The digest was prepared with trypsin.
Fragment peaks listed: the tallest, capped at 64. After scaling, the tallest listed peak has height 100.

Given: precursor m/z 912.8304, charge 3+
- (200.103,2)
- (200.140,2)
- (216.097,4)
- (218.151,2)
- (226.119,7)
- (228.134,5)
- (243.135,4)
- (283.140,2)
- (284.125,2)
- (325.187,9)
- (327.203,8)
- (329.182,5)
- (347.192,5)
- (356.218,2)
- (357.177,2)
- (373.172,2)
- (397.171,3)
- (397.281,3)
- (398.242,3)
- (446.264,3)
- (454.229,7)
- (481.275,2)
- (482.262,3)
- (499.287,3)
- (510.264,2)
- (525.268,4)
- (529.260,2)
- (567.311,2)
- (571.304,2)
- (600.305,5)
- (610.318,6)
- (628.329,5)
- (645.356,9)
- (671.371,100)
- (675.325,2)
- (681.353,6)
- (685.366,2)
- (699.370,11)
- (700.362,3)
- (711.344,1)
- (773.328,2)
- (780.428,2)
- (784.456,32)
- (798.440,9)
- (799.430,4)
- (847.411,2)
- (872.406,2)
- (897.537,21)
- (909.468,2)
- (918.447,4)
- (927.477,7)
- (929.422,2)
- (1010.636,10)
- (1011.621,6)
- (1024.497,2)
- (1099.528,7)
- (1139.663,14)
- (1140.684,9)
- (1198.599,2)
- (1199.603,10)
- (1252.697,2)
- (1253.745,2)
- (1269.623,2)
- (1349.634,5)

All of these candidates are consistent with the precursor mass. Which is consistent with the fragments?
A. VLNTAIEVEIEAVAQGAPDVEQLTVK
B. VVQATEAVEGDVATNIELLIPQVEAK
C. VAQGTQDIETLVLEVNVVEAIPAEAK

The answer is B, VVQATEAVEGDVATNIELLIPQVEAK.

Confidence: 99%
Ions assigned:
int(QA): 200.103
y2-H2O: 200.140
int(TN): 216.097
y2: 218.151
int(PQ): 226.119
int(VQ): 228.134
int(IE): 243.135
int(PQV): 325.187
b3: 327.203
y3-H2O: 329.182
y3: 347.192
int(IEL): 356.218
int(NIE): 357.177
int(ATEA): 373.172
b4: 398.242
y4: 446.264
int(PQVE): 454.229
b5-H2O: 481.275
b5-NH3: 482.262
b5: 499.287
int(PQVEA): 525.268
b6-H2O: 610.318
b6: 628.329
y6: 671.371
b7-H2O: 681.353
b7: 699.370
b8-H2O: 780.428
y7: 784.456
b8: 798.440
y8: 897.537
b9-H2O: 909.468
b9: 927.477
y9: 1010.636
b11: 1099.528
y10: 1139.663
b12: 1198.599
b13: 1269.623